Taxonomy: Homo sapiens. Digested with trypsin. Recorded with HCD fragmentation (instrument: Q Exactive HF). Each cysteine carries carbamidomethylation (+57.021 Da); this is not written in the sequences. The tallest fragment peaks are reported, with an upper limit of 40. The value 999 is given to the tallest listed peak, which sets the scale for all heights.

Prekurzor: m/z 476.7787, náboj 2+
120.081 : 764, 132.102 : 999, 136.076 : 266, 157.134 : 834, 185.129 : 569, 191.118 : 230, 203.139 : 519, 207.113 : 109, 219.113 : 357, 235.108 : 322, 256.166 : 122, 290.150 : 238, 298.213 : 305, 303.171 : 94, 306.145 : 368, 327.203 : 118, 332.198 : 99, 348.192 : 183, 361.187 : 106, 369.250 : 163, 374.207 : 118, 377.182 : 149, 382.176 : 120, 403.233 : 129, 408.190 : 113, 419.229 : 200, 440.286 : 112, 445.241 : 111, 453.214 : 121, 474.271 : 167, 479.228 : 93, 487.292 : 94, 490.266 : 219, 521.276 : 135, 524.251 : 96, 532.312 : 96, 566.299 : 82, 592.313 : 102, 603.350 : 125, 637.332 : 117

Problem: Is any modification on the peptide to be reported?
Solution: Nope.

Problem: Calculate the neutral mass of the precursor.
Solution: The m/z less the proton mass (1.00728), all multiplied by 2, is 951.543 Da.

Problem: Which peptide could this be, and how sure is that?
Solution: ALLAYAFAL
Confidence: 99%

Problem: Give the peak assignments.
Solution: 132.10 = y1; 203.14 = y2; 185.13 = b2; 298.21 = b3; 369.25 = b4; 532.31 = b5; 603.35 = b6; 332.20 = y3-H2O; 403.23 = y4-H2O; 157.13 = a2; 191.12 = AF-CO internal; 207.11 = AY-CO internal; 219.11 = AF internal; 235.11 = AY internal; 290.15 = AFA internal; 306.15 = AYA internal; 348.19 = LAY internal; 382.18 = YAF internal; 419.23 = LAYA internal; 453.21 = AYAF internal; 120.08 = immonium F; 136.08 = immonium Y

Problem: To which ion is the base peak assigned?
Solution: Assignment for m/z 132.102: y1, i.e. the last residue (L), charge 1+.